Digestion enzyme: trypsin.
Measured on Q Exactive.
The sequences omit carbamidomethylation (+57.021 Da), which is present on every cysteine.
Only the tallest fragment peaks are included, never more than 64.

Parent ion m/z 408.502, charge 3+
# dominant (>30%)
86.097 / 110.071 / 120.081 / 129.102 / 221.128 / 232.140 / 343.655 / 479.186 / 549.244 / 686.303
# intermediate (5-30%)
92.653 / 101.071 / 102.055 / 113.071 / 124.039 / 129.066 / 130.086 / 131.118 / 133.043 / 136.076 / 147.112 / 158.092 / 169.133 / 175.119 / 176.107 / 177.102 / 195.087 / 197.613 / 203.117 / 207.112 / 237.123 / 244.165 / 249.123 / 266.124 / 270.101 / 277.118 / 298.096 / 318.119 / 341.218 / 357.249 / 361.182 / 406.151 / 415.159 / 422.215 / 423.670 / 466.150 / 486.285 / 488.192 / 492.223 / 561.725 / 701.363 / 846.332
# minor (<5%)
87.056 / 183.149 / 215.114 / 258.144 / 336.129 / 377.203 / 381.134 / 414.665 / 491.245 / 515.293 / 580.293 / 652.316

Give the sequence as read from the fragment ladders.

Since the precursor at m/z 408.502 has charge 3+, its neutral mass is 1222.484 Da.

Starting from water plus a proton (19.018), the y series reads from the C-terminus:
y1 175.119: +156.101 = R
y2 232.140: +57.021 = G
y3 361.182: +129.042 = E
y4 492.223: +131.041 = M
y5 549.244: +57.021 = G
y6 686.303: +137.059 = H
y7 846.332: +160.029 = C(+57.02)
Whole peptide (MH+) minus the last y ion: 377.16 = a stretch of undetermined residues

These steps get as far as [377.16 Da]CHGMEGR, leaving the gaps open.

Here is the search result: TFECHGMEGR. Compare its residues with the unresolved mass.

TFE weighs 377.159, for the gap of 377.16.
Total: 1222.486 Da calculated, 1222.484 Da from the precursor.

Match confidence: 0.99
Fragment annotation: 102.055 imm. E | 110.071 imm. H | 120.081 imm. F | 133.043 imm. C(cam) | 158.092 y1-NH3 | 175.119 y1 | 195.087 internal-HG | 215.114 y2-NH3 | 221.128 a2 | 232.140 y2 | 249.123 b2 | 270.101 internal-CH-CO | 277.118 internal-FE | 298.096 internal-CH | 343.655 y6^2+ | 361.182 y3 | 414.665 y7-H2O^2+ | 415.159 y7-NH3^2+ | 423.670 y7^2+ | 479.186 y8-H2O^2+ | 488.192 y8^2+ | 492.223 y4 | 549.244 y5 | 561.725 y9^2+ | 686.303 y6 | 846.332 y7